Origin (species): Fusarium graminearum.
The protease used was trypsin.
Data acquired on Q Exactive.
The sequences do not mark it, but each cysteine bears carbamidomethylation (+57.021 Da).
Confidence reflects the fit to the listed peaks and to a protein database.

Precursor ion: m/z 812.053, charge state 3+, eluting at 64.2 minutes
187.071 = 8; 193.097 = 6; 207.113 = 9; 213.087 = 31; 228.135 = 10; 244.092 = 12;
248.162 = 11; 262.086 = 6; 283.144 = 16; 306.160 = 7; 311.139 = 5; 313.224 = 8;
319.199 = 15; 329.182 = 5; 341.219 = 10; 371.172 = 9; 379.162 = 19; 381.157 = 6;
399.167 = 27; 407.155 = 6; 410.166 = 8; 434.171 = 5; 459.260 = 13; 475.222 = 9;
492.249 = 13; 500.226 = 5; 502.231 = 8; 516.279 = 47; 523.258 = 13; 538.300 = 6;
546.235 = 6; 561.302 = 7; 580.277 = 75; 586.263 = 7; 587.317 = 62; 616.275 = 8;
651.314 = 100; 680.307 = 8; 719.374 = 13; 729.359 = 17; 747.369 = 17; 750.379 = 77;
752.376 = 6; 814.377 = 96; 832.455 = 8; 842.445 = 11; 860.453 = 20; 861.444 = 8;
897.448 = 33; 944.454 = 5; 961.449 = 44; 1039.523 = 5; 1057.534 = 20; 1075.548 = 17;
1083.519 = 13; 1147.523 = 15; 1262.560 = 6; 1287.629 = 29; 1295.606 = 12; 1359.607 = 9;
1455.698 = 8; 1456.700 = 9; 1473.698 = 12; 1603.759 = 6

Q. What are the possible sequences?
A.
1. GEGYLGGLIGGTPDWFYAGGM[+15.9949]ATK (very strong, 99%)

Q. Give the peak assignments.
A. 187.071 [b2], 213.087 [internal PD], 228.135 [internal LGG], 244.092 [b3], 248.162 [y2], 262.086 [internal GGM[+15.9949]], 283.144 [internal FY-CO], 311.139 [internal FY], 319.199 [y3], 329.182 [internal IGGT], 341.219 [internal LGGL], 379.162 [a4], 399.167 [internal PDW], 407.155 [b4], 459.260 [y5-CH4SO], 502.231 [b5-H2O], 516.279 [y6-CH4SO], 523.258 [y5], 546.235 [internal PDWF], 580.277 [y6], 587.317 [y7-CH4SO], 616.275 [b7-H2O], 651.314 [y7], 680.307 [y12++], 719.374 [a8], 729.359 [b8-H2O], 747.369 [b8], 750.379 [y8-CH4SO], 814.377 [y8], 832.455 [a9], 842.445 [b9-H2O], 860.453 [b9], 897.448 [y9-CH4SO], 961.449 [y9], 1057.534 [b12-H2O], 1075.548 [b12], 1147.523 [y10], 1262.560 [y11], 1287.629 [b14], 1295.606 [y12-CH4SO], 1359.607 [y12], 1455.698 [b15-H2O], 1456.700 [b15-H2O iso1], 1473.698 [b15]